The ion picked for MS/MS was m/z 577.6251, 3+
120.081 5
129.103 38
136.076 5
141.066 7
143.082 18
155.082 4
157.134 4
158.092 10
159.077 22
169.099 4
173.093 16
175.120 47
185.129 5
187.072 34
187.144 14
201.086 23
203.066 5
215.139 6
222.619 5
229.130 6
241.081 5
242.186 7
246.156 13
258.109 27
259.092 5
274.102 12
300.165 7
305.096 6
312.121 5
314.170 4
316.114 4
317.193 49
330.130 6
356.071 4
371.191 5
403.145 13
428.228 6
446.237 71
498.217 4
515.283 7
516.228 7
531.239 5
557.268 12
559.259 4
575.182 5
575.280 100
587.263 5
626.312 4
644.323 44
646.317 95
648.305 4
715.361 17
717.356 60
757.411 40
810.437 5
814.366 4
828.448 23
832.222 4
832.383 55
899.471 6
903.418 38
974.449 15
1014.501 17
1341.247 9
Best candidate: LKSDAELAADAAEEAAR
Posterior probability: 0.98
PTMs: none
Formula: C71H119N21O29
Theoretical neutral mass: 1729.8483 Da
Share of listed intensity explained: 83%
Cleavages seen: 13 of 16
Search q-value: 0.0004
From protein: TUG ubiquitin-like domain-containing protein (SMACR_04581, A0A8S9A758)
Taxon: Sordaria macrospora
Neutral mass: 1729.853 Da
Order taken from the database: L1-K2, S3-A5
Matched peaks: y_1 (175.120), y_2 (246.156), y_3 (317.193), y_4 (446.237), y_5 (575.280), y_6 (646.317), y_7 (717.356), y_8 (832.383), y_9 (903.418), y_10 (974.449), b_2 (242.186), b_5 (515.283), b_6 (644.323), b_7 (757.411), b_8 (828.448), y_1-NH3 (158.092), y_2-NH3 (229.130), y_3-NH3 (300.165), y_4-H2O (428.228), y_5-H2O (557.268), y_8-H2O (814.366), b_6-H2O (626.312), b_8-H2O (810.437), int. AA (143.082), int. LA-CO (157.134), int. DA-CO (159.077), int. AE-CO (173.093), int. LA (185.129), int. DA (187.072), int. AE (201.086), int. SD (203.066), int. EE-H2O (241.081), int. AAD (258.109), int. EE (259.092), int. SDA (274.102), int. AEE-H2O (312.121), int. AEL (314.170), int. DAE (316.114), int. AEE (330.130), int. LAAD (371.191), int. SDAE (403.145)

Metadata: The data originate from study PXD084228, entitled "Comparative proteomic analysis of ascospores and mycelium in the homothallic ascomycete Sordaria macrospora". The sample was prepared from Sordaria macrospora. The sample: genotype: wild type; medium: SWG medium. The proteins were cleaved with trypsin. The instrument was Q Exactive HF, and the fragmentation method was HCD.